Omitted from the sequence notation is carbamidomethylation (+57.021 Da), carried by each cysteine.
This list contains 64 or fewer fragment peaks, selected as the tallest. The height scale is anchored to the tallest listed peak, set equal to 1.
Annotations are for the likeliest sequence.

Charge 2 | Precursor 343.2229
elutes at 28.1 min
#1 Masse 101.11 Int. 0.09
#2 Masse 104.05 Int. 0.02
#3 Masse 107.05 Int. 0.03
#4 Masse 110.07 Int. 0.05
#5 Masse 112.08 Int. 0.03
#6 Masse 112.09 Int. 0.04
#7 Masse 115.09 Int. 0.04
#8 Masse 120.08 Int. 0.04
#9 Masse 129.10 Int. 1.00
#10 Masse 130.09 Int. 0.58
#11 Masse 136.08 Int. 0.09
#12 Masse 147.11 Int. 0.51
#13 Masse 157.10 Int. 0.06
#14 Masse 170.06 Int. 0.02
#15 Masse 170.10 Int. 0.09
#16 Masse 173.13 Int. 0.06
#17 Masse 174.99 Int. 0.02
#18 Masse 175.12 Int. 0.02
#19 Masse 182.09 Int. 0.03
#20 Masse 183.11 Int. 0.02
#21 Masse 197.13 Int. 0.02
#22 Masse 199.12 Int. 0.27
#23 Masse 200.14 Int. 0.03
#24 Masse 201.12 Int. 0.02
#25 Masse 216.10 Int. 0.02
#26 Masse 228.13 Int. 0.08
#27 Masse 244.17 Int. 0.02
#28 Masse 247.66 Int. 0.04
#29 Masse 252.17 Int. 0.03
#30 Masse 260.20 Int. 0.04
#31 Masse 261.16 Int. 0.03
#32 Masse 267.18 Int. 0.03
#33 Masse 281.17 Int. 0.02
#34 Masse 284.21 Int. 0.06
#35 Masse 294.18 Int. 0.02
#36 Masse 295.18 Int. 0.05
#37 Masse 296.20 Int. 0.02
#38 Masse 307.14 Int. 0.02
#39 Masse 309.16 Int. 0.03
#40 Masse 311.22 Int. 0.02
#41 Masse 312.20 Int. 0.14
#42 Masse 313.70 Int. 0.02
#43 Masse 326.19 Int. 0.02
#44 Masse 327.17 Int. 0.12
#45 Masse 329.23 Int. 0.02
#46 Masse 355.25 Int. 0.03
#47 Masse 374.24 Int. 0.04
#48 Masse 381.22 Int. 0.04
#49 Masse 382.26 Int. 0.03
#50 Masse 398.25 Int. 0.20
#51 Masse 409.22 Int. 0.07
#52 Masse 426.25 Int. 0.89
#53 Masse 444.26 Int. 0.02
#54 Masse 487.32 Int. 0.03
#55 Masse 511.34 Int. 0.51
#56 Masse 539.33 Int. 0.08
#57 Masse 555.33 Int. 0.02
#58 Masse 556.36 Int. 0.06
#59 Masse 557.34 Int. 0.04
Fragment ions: 147.11 [y1+] | 244.17 [y2+] | 557.34 [y6+] | 539.33 [b6+] | 129.10 [y1-H2O+] | 130.09 [y1-NH3+] | 101.11 [a1+] | 511.34 [a6+]
Putative peptide: KGKGAPK
ID confidence: moderate, 80%
Alternative assignments: anything else - very weak, 20%
Observed mass: 684.431 Da

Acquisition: The analysed material came from Equus caballus. Sample conditions: material: synovial fluid; extract: ProteoMiner depleted. The proteins were cleaved with trypsin. The instrument in this experiment was Q Exactive.